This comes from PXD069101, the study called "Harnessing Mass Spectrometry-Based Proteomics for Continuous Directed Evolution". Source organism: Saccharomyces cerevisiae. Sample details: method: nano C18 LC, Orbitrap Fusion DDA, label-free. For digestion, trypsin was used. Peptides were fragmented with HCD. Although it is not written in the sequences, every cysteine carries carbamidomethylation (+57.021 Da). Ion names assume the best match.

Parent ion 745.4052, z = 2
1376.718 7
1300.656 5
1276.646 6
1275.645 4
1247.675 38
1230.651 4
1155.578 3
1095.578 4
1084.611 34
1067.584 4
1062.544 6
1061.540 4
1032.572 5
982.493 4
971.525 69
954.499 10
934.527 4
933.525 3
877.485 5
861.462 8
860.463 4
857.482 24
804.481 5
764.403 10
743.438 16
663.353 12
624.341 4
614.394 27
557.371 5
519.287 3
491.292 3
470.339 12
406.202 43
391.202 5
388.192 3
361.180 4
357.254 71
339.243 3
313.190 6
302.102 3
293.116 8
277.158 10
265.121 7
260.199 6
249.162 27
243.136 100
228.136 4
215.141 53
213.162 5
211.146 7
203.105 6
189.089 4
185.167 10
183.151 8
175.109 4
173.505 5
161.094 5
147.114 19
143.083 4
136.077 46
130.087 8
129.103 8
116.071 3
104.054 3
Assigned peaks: y1 147.114, y2 260.199, y3 357.254, y4 470.339, y5 557.371, y6 614.394, y7 743.438, y8 857.482, y9 971.525, y10 1084.611, y11 1247.675, y11++ 624.341, y12 1376.718, b2 243.136, b3 406.202, b4 519.287, y1-H2O 129.103, y1-NH3 130.087, y3-H2O 339.243, y9-NH3 954.499, y10-NH3 1067.584, y11-NH3 1230.651, b3-H2O 388.192, a2 215.141, a4 491.292, int LP-CO 183.151, int LP 211.146, int LN 228.136, int YL-CO 249.162, int EY-CO 265.121, int YL 277.158, int EY 293.116, int YLN 391.202, Y immonium 136.077
Call: IEYLNNEGSLPIK, confident, 99%
Modified residues: none; Elemental formula: C67H108N16O22; Backbone bonds with an ion: 12 of 12; Species: Saccharomyces cerevisiae; Observed mass: 1488.796 Da